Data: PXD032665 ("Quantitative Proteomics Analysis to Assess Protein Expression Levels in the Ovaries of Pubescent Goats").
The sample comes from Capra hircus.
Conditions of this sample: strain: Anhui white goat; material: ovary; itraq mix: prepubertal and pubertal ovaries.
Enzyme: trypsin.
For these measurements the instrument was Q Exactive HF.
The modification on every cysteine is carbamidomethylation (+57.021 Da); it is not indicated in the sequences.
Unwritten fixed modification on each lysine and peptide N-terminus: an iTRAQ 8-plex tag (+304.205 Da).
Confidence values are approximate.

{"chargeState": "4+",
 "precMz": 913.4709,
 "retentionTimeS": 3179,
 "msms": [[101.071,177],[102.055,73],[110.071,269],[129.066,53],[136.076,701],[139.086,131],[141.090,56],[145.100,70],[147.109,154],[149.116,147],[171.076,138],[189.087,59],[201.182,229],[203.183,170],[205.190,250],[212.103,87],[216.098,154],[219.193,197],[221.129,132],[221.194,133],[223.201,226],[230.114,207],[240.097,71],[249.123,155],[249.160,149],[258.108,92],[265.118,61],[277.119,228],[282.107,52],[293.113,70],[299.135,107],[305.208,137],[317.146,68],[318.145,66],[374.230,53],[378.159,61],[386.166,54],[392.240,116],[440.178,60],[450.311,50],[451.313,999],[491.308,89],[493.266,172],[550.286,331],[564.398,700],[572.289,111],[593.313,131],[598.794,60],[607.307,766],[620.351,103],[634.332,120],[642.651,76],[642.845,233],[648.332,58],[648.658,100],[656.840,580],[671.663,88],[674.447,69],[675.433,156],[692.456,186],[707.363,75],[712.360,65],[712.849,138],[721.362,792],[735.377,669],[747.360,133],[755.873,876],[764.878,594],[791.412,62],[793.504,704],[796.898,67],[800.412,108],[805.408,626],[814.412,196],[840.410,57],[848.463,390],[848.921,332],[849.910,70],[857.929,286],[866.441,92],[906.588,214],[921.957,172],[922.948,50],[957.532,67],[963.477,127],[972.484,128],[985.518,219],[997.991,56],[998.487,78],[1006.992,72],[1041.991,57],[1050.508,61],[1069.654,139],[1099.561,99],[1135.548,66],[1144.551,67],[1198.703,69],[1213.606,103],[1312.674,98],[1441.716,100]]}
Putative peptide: SVEDLHNNVESVSQTSSSTFEYITQLK, 99%
PTMs: only the fixed ones | Elemental formula: C144[13C]14H252N40[15N]2O56 | Calculated mass: 3649.8573 Da | Precursor mass error: -0.8 ppm | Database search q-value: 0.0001 | Protein: Fibrinogen beta chain (FGB, A0A452ENA3) | Location: 129-155 | Precursor neutral mass: 3649.854 Da | Stretches of unproven order: S16-F20
Marked peaks:
451.313,y1
564.398,y2
692.456,y3
793.504,y4
906.588,y5
1069.654,y6
1198.703,y7
392.240,b1
491.308,b2
620.351,b3
735.377,b4
848.463,b5
985.518,b6
493.266,b6²⁺
1099.561,b7
550.286,b7²⁺
1213.606,b8
607.307,b8²⁺
1312.674,b9
656.840,b9²⁺
1441.716,b10
721.362,b10²⁺
764.878,b11²⁺
814.412,b12²⁺
857.929,b13²⁺
921.957,b14²⁺
972.484,b15²⁺
674.447,y3-H2O
675.433,y3-NH3
598.794,b8-NH3²⁺
648.332,b9-NH3²⁺
712.360,b10-H2O²⁺
712.849,b10-NH3²⁺
755.873,b11-H2O²⁺
805.408,b12-H2O²⁺
848.921,b13-H2O²⁺
963.477,b15-H2O²⁺
1006.992,b16-H2O²⁺
1050.508,b17-H2O²⁺
1144.551,b19-H2O²⁺
957.532,a6
171.076,int. TS-H2O
189.087,int. TS
212.103,int. QT-H2O
216.098,int. SQ
221.129,int. TF-CO
230.114,int. QT
249.123,int. TF
265.118,int. EY-CO
277.119,int. FE
293.113,int. EY
299.135,int. SQT-H2O
317.146,int. SQT
440.178,int. FEY
101.071,Q immonium
102.055,E immonium
110.071,H immonium
136.076,Y immonium